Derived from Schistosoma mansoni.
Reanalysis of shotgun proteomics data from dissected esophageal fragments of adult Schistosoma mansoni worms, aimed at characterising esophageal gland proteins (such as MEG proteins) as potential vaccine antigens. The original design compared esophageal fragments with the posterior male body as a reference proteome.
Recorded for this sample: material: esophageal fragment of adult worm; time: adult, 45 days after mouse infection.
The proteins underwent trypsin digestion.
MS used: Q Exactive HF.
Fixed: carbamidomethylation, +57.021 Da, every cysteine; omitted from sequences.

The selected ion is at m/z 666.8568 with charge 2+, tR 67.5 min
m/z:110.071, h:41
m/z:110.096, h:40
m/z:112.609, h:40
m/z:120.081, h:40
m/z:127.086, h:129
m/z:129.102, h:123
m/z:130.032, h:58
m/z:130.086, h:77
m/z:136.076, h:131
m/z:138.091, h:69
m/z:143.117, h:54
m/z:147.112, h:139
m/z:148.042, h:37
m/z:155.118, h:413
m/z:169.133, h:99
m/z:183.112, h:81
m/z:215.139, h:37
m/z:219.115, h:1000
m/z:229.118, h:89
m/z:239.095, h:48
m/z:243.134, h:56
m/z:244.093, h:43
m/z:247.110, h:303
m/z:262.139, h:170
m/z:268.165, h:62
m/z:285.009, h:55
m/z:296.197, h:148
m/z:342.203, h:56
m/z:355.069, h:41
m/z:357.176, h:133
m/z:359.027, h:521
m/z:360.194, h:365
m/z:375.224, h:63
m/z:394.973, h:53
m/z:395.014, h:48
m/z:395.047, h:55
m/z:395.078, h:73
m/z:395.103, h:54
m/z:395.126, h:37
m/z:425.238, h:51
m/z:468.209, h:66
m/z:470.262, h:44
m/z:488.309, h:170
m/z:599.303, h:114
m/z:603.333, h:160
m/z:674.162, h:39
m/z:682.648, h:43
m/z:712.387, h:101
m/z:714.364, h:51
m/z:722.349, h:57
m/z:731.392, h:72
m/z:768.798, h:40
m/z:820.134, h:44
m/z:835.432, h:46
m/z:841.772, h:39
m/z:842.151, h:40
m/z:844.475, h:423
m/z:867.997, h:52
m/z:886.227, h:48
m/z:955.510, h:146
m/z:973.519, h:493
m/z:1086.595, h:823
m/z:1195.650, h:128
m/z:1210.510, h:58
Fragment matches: y1-18 129.102, y1-17 130.086, y1 147.112, b2-64 183.112, LE-28 internal 215.139, a2 219.115, DL internal 229.118, LE internal 243.134, QD internal 244.093, b2 247.110, y2 262.139, b3-64 296.197, VLE internal 342.203, LQD internal 357.176, b3 360.194, y3 375.224, b4-64 425.238, LQDL internal 470.262, y4 488.309, y5 603.333, y6-17 714.364, y6 731.392, y7 844.475, y8-18 955.510, y8 973.519, y9 1086.595
Best match: M(ox)VLELQDLLDK
Assignment confidence: 99%
Mods: oxidation on M1 | Elemental formula: C58H101N13O20S | Share of listed intensity explained: 63% | Cleavages seen: 9 of 10